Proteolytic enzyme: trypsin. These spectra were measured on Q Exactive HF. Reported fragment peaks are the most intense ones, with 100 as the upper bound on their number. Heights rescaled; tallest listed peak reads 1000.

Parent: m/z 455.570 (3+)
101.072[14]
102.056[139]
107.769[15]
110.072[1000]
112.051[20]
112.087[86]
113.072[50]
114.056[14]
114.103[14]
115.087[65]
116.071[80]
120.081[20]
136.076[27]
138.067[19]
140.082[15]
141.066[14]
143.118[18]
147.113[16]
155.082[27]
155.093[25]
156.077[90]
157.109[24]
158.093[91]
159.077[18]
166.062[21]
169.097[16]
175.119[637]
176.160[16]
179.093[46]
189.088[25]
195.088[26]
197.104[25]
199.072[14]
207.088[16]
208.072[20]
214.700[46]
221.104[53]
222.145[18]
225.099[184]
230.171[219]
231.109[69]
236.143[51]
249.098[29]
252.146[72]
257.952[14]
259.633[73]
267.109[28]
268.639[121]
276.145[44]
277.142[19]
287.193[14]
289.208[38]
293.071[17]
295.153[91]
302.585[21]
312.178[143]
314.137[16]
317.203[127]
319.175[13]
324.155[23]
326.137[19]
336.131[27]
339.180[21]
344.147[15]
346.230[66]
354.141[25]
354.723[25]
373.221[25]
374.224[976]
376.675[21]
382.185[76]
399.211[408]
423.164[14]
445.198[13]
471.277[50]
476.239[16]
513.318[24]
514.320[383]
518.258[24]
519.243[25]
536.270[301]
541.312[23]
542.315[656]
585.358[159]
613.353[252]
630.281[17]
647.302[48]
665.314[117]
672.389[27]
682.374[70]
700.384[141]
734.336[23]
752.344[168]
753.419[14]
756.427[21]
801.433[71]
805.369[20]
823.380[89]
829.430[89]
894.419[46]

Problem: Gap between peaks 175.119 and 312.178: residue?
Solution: The gap comes to 137.059. The residue that fits is histidine (H), residue mass 137.059.

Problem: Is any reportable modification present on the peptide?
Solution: Yes, the peptide carries a TMT 6/10/11-plex tag on the N-terminus.

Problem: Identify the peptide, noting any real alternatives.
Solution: (tmt)-SGPAASEHSHR
Probability correct: 99%

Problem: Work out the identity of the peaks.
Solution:
- immonium H, 110.07
- b2, 374.22
- b4, 542.32
- y1, 175.12
- y3, 399.21
- a4, 514.32
- y4, 536.27
- b5, 613.35
- whole tag, 230.17
- internal HS, 225.10
- y6, 752.34
- a5, 585.36
- y2, 312.18
- b6, 700.38
- immonium E, 102.06
- b1, 317.20
- y4(2+), 268.64
- y5, 665.31
- y2-NH3, 295.15
- y1-NH3, 158.09
- b7, 829.43
- y7, 823.38
- immonium R-NH3, 112.09
- y3-NH3, 382.19
- y4-H2O(2+), 259.63
- a7, 801.43
- b6-H2O, 682.37
- a2, 346.23
- b3, 471.28
- y5-H2O, 647.30
- y8, 894.42
- a1, 289.21
- internal EH-H2O, 249.10
- internal EH, 267.11
- a6, 672.39
- internal SEH-H2O, 336.13
- internal GP, 155.08
- internal SEH, 354.14
- internal HS-CO, 197.10
- y4-NH3, 519.24
- y1-H2O, 157.11
- y4-H2O, 518.26
- y6-H2O, 734.34
- y5-H2O(2+), 324.16
- y6(2+), 376.68
- y7-H2O, 805.37
- internal AS, 159.08
- internal PA, 169.10
- internal HS-H2O, 207.09
- internal AS-H2O, 141.07